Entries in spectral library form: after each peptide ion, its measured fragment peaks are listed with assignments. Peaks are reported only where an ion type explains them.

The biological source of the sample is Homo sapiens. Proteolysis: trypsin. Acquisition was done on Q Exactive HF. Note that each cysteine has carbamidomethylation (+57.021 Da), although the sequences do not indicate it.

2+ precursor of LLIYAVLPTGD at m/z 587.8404
86.097 53 L/I immonium
134.046 10 y1
136.076 17 Y immonium
159.078 5 internal TG
171.113 17 internal AV
191.067 20 y2
199.108 26 internal PT
199.181 26 a2
227.176 35 b2
235.108 8 internal YA
284.198 9 internal AVL
292.116 10 y3
334.177 7 internal YAV
348.193 24 internal IYA
371.157 19 y4-H2O
389.167 100 y4
447.263 33 internal IYAV
461.278 31 internal LIYA
502.251 84 y5
574.359 17 b5
673.428 8 b6
Probability: 0.99